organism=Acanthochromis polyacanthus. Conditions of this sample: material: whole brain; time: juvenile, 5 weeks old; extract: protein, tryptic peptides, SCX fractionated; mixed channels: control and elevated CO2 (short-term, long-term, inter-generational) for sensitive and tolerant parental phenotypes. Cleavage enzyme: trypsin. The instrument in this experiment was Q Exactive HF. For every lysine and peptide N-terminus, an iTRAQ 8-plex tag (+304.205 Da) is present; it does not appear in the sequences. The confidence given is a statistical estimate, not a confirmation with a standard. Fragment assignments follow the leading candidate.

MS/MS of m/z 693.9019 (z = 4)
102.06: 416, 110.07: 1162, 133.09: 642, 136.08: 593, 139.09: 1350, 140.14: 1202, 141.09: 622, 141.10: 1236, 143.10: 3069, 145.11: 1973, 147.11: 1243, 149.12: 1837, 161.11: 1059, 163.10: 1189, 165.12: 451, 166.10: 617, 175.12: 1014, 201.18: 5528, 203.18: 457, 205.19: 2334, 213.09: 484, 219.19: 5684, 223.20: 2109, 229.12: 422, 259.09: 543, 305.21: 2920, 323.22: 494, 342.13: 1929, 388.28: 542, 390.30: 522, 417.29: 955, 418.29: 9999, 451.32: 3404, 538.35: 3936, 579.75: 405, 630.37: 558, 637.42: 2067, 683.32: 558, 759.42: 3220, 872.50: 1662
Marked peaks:
y1 +K	451.32
y2 +S	538.35
y3 +V	637.42
b1 +I	418.29
b3 +PD	630.37
b4 +E	759.42
b5 +I	872.50
a1	390.30
internal PDE	342.13
internal PDEIID	683.32
immonium E	102.06
intact tag	305.21
Sequence: IPDEIIDM[+15.9949]VKEEVVSK
Assignment confidence: 90%
PTMs: oxidation on M8
Molecular formula: C102[13C]21H210N27[15N]3O38S
Precursor error: +0.9 ppm
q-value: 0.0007
From protein: U6 snRNA-associated Sm-like protein LSm4 (LSM4, A0A3Q1G7L2)